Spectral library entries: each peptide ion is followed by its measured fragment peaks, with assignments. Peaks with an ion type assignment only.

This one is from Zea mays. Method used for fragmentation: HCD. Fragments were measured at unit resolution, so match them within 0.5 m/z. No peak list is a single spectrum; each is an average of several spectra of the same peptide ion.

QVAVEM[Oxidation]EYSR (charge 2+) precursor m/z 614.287
175.14:22 <y_1> | 200.08:100 <a_2> | 210.06:51 <b_2-H2O>
228.06:32 <b_2> | 262.05:20 <y_2> | 281.03:34 <b_3-H2O>
299.10:21 <b_3> | 425.03:27 <y_3> | 554.12:22 <y_4>
605.43:97 <precursor-H2O++> | 701.17:36 <y_5> | 812.27:15 <y_6-H2O>
830.28:71 <y_6> | 831.23:37 <y_6 isotope> | 929.24:23 <y_7>
930.33:17 <y_7 isotope> | 1000.35:84 <y_8> | 1001.33:49 <y_8 isotope>
Estimated probability: 99%

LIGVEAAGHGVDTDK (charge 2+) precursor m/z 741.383
147.14:10 <y_1> | 199.22:40 <a_2> | 227.19:14 <b_2>
244.20:11 <y_2-H2O> | 284.18:20 <b_3> | 355.26:11 <a_4>
363.22:14 <y_3> | 478.26:9 <y_4> | 541.45:7 <y_11-H2O++>
550.50:11 <y_11++> | 626.49:100 <a_7> | 628.40:22 <y_13++>
634.46:20 <y_6> | 635.53:8 <y_6 isotope> | 684.97:8 <y_14++>
732.50:7 <precursor-H2O++> | 771.45:11 <y_7> | 828.44:23 <y_8>
899.50:20 <y_9> | 905.56:34 <b_10> | 906.52:25 <b_10 isotope>
970.53:23 <y_10> | 971.57:10 <y_10 isotope> | 1081.54:10 <y_11-H2O>
1099.60:26 <y_11> | 1100.60:9 <y_11 isotope> | 1255.67:27 <y_13>
1256.66:13 <y_13 isotope>
Estimated probability: 99%